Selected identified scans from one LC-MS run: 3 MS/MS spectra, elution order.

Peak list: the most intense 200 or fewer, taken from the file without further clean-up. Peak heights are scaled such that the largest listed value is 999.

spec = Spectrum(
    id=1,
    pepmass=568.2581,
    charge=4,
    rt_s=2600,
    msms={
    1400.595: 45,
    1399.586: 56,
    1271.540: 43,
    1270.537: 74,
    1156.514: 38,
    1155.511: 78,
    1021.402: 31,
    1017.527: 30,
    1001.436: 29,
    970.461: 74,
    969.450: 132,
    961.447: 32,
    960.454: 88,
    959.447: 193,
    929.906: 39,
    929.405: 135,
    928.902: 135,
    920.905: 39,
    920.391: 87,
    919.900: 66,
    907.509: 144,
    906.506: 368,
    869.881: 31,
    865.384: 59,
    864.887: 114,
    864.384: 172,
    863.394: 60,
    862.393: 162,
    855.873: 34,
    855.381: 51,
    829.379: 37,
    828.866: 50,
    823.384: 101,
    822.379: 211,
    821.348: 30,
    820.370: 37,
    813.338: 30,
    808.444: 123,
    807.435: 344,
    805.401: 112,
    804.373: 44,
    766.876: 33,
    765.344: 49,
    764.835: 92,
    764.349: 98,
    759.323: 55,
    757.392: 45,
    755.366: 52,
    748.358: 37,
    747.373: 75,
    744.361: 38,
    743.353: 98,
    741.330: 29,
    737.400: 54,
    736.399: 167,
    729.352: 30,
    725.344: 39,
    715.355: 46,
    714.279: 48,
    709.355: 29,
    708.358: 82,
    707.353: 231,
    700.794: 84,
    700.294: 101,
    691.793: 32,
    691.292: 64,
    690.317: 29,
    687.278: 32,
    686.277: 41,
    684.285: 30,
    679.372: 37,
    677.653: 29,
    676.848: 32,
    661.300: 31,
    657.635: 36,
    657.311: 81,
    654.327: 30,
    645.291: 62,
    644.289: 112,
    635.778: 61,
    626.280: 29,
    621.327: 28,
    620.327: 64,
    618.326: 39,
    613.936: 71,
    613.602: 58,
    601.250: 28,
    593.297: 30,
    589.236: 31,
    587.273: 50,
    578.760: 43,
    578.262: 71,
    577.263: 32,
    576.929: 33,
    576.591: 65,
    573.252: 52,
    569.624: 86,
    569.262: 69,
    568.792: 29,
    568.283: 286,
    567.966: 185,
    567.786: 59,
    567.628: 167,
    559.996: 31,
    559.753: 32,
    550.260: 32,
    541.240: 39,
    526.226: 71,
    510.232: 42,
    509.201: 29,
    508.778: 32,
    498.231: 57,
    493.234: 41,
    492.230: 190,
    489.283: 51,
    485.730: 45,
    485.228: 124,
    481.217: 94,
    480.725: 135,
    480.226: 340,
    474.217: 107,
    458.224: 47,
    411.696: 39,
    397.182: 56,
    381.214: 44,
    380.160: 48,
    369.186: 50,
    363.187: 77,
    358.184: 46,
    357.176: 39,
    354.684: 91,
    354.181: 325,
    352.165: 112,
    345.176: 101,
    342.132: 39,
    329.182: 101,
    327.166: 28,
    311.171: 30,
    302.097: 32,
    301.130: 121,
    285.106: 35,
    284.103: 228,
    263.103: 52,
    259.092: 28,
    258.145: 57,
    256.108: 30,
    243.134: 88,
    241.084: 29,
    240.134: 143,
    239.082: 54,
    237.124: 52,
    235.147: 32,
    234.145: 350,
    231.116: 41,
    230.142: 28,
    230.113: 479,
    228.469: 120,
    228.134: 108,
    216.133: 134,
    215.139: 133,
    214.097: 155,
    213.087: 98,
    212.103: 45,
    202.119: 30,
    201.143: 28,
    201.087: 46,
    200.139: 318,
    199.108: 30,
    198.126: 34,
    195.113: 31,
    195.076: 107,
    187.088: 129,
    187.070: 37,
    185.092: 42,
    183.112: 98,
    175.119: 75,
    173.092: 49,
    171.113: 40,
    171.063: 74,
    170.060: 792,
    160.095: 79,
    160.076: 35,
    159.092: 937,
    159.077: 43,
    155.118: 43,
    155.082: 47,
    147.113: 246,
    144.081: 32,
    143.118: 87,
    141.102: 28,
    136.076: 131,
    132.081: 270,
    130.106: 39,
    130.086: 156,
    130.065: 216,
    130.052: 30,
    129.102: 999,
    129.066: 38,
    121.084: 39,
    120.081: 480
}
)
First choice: WNLEAEKEDGEFDSKEESK
Confidence: 99%
Other candidates: none
Matched intensity: 47%; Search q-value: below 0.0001
Assignments:
ion	m/z
y1-H2O	129.102
W immonium	159.092
F immonium	120.081
y2	234.145
y6(2+)	354.181
y1	147.113
y6	707.353
b2-NH3	284.103
y7	822.379
y4	492.230
y15(2+)	864.384
y1-NH3	130.086
int EK-H2O	240.134
y16(2+)	928.902
y16(2+)+i	929.405
y2-H2O	216.133
int LE-CO	215.139
y8	969.450
y8(2+)	485.228
b2	301.130
y15(2+)+i	864.887
int NL	228.134
y4-H2O	474.217
y7+i	823.384
y3-H2O	345.176
y12(2+)	700.294
y13(2+)	764.349
y6(2+)+i	354.684
int LE	243.134
y16-NH3(2+)	920.391
y12(2+)+i	700.794
y6+i	708.358
W immonium+i	160.095
y10	1155.511
y3	363.187
y8+i	970.461
y11	1270.537
y10(2+)	578.262
b4-NH3	526.226
y16-H2O(2+)	919.900
y15(3+)	576.591
y12-H2O(2+)	691.292
y5	620.327
y11(2+)	635.778
y15(2+)+2i	865.384
int EK	258.145
b3-NH3	397.182
y12	1399.586
int FD	263.103
y15-H2O(2+)	855.381
y14(2+)	828.866
y3-H2O(2+)	173.092
int EA	201.087
y12+i	1400.595
y8(2+)+i	485.730
y7-H2O	804.373
int GE-CO	159.077
y10(2+)+i	578.760
y11+i	1271.540
y4+i	493.234
F immonium+i	121.084
int NLE	357.176
y7(2+)	411.696
y16(2+)+2i	929.906
y9-NH3(2+)	541.240
y10+i	1156.514
int GE	187.070
b2-NH3+i	285.106
y15(3+)+i	576.929
int EDG	302.097
y2+i	235.147
y12-H2O(2+)+i	691.793
y15(3+)+2i	577.263
int EE-H2O	241.084
y6+2i	709.355
y5+i	621.327
int EE	259.092
Probably mixed in: AKEEEGVPDEEGWVK [z=3] - b2 200.139, b3 329.182, b4 458.224, y4 489.283, y5 618.326, b6 644.289, b7 743.353, y7 862.393, y8 959.447

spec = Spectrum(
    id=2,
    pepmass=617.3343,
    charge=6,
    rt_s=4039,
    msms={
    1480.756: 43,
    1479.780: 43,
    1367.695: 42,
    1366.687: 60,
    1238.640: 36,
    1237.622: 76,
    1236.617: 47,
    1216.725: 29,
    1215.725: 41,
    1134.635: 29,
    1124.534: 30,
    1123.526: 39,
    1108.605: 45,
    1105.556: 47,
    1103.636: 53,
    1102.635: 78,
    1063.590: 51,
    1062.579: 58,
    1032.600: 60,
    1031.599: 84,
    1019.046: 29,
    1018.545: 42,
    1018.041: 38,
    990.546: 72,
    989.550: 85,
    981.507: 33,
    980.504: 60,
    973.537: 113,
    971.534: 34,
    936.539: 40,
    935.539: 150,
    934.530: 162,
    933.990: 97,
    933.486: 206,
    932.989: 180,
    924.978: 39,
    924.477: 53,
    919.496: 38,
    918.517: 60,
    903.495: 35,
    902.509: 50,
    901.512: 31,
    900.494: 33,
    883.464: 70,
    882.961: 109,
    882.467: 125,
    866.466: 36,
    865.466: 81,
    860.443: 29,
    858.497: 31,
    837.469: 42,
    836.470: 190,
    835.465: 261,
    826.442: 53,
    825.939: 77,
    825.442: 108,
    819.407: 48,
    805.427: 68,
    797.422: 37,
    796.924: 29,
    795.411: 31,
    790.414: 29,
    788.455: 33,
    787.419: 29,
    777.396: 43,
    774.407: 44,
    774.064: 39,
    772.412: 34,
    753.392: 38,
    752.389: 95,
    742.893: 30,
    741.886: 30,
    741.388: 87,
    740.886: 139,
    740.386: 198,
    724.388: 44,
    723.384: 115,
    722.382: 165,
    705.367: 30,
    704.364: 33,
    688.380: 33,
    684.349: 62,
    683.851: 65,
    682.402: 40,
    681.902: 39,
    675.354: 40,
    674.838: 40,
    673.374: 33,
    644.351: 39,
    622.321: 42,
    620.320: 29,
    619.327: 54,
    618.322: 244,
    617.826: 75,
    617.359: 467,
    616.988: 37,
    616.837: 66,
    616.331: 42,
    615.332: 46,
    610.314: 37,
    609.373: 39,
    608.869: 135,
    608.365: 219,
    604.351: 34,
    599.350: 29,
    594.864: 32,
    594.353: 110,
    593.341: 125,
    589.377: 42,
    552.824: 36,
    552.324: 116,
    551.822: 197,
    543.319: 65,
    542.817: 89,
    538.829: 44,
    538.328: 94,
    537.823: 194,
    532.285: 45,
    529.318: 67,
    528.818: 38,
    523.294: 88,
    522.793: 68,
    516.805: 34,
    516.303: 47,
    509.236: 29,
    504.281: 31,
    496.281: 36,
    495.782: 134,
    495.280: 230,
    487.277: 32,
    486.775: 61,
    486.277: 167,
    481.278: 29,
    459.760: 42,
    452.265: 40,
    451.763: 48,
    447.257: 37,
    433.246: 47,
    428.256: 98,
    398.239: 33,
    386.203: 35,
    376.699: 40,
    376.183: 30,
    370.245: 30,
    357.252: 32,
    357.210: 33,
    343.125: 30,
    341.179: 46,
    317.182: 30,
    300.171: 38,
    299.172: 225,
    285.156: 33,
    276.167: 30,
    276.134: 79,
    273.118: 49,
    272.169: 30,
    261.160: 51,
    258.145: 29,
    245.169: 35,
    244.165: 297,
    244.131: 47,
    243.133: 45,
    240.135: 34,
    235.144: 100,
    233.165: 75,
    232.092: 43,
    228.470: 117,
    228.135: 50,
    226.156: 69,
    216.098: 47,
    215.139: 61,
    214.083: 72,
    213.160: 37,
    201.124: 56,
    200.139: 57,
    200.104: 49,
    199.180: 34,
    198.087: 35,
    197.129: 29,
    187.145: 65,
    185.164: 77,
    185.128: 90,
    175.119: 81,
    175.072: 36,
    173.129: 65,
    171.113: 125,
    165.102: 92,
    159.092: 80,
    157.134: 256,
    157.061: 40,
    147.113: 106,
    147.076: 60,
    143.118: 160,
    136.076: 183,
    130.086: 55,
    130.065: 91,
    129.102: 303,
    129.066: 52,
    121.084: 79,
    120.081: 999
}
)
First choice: AIKGPHLANSILFQSSGLTNGIIEEKDIHEELPK
Confidence: 99%
Other candidates: none
Matched intensity: 57%; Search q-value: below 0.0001
Assignments:
ion	m/z
F immonium	120.081
y1-H2O	129.102
y2	244.165
a2	157.134
b10(2+)	495.280
y5-H2O(2+)	299.172
b12(2+)	608.365
y16(2+)+i	933.486
y12(2+)	740.386
b11(2+)	551.822
y16(2+)	932.989
b10-H2O(2+)	486.277
y12(2+)+i	740.886
b12(2+)+i	608.869
b10(2+)+i	495.782
y15(2+)	882.467
b11(2+)+i	552.324
y15(2+)+i	882.961
y14(2+)	825.442
y1	147.113
y16(2+)+2i	933.990
y6	752.389
b2	185.128
b11-H2O(2+)	542.817
y12(2+)+2i	741.388
b10	989.550
y7	865.466
int FQ	276.134
F immonium+i	121.084
b11	1102.635
y14(2+)+i	825.939
y10	1237.622
int LF-CO	233.165
b10+i	990.546
int SSG-H2O	214.083
y15(2+)+2i	883.464
y2-H2O	226.156
int SI-CO	173.129
b11-H2O(2+)+i	543.319
y11(2+)	683.851
int LT-CO	187.145
y11(2+)+i	684.349
int LT	215.139
b10-H2O(2+)+i	486.775
int SS-CO	147.076
y8	980.504
y11	1366.687
int SI	201.124
y1-NH3	130.086
b11+i	1103.636
y14(2+)+2i	826.442
y16-NH3(2+)	924.477
int LF	261.160
b9	902.509
int ANS	273.118
b9(2+)	451.763
int KD	244.131
int QS	216.098
y7(2+)	433.246
y5	615.332
y9	1108.605
int IE	243.133
y12	1479.780
int SSG	232.092
y18(2+)+i	1018.545
y16(3+)	622.321
y11+i	1367.695
b12	1215.725
b9(2+)+i	452.265
b13(2+)+i	682.402
y6(2+)	376.699
y11-H2O(2+)	674.838
int SS-H2O	157.061
b12(2+)+2i	609.373
b13(2+)	681.902
y16-NH3(2+)+i	924.978
y18(2+)	1018.041
y6+i	753.392
y10-H2O(2+)	610.314
y13(2+)+i	797.422
y7+i	866.466
b10(2+)+2i	496.281
b11(2+)+2i	552.824
int SS	175.072
y2+i	245.169
int LANS	386.203
int QS-H2O	198.087
b6	604.351
b10-H2O	971.534
int EK-H2O	240.135
int KDI	357.210
b13-NH3(2+)	673.374
y8+i	981.507
int NGI	285.156
y3	357.252
b10-H2O(2+)+2i	487.277
b4	370.245
y12(2+)+3i	741.886
int IHEE	509.236
b12+i	1216.725
int LT-H2O	197.129
y13(2+)	796.924
int EK	258.145
b12-H2O(2+)	599.350
y18(2+)+2i	1019.046
Probably mixed in: VAQVLEGFITR [z=2] - b2 171.113, y1 175.119, y2 276.167, b4 398.239, y5 593.341, y6 722.382, y7 835.465, y8 934.530

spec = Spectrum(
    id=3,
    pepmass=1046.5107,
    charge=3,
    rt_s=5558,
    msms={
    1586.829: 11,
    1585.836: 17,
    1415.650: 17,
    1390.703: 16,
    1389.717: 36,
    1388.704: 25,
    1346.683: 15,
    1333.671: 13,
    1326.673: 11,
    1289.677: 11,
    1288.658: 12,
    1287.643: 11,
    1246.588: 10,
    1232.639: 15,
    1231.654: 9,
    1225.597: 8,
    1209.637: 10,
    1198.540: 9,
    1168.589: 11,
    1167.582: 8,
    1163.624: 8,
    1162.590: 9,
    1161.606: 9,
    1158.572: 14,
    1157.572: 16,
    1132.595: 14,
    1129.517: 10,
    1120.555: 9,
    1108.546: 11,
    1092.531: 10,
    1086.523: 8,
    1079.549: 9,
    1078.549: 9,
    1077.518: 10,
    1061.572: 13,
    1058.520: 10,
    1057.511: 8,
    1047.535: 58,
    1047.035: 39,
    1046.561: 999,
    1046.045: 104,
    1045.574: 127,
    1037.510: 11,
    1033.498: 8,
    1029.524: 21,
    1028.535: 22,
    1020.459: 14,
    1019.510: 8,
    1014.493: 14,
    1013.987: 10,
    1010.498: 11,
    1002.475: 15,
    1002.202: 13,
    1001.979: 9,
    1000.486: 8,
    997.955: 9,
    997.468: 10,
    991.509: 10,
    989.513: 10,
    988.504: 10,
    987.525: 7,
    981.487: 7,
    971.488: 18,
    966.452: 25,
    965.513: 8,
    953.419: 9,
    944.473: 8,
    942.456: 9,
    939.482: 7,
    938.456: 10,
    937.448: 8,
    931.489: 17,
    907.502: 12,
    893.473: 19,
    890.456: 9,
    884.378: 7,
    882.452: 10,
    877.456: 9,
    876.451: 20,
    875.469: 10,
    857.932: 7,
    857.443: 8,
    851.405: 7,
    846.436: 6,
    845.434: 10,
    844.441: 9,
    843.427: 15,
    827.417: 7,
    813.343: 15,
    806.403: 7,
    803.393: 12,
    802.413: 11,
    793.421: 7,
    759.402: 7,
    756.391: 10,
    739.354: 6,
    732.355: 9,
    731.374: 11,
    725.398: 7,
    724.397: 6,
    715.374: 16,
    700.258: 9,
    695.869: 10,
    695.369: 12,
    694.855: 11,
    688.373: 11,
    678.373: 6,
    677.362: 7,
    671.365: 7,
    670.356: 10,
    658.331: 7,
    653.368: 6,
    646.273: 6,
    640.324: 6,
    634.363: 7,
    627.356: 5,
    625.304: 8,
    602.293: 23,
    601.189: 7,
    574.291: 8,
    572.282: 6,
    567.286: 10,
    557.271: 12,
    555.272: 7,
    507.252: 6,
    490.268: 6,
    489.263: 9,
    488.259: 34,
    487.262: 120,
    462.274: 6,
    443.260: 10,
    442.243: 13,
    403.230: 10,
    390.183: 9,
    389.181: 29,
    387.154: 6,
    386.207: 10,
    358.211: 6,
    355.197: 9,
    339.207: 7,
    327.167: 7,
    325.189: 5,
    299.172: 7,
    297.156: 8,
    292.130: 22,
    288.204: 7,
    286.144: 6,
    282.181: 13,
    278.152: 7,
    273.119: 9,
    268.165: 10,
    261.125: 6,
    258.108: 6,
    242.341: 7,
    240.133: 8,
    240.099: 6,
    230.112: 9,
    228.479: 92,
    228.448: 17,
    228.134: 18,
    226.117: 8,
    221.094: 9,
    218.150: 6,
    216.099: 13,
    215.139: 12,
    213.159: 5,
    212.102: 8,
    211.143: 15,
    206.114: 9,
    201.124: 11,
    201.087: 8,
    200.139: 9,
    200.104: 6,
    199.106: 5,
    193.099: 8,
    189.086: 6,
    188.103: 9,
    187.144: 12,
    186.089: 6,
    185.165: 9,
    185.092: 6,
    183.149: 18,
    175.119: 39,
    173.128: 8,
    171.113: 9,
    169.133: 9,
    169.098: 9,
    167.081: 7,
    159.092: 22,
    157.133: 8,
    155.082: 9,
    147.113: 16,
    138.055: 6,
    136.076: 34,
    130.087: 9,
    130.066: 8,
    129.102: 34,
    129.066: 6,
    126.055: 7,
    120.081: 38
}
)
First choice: SQGLVSFKDVAVDFTQEEWQQLDPSQR
Confidence: 99%
Other candidates: none
Matched intensity: 13%; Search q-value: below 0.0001
Assignments:
ion	m/z
y4	487.262
y1	175.119
F immonium	120.081
y5	602.293
W immonium	159.092
y8	971.488
y11	1415.650
y9	1157.572
y6	715.374
b13	1346.683
y7	843.427
b11	1132.595
y9+i	1158.572
b10	1061.572
b2	216.099
b4	386.207
b3	273.119
a2	188.103
b12	1231.654
b9-H2O	944.473
int QGL	299.172
b6-NH3	555.272
int VSFK	462.274
int QEE	387.154
a4	358.211
int FKDV	490.268

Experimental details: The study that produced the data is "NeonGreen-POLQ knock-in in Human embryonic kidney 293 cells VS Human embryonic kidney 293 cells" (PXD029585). The biological source of the sample is Homo sapiens. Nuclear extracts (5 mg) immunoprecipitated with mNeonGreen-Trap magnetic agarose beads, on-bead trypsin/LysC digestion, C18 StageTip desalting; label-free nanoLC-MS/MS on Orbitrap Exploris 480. Experimental condition: strain: HEK-293T; material: nuclear extract; extract: mNeonGreen-Trap immunoprecipitation. Digestion of the proteins employed trypsin. Peptides were fragmented with HCD and the spectra were recorded on Orbitrap Exploris 480.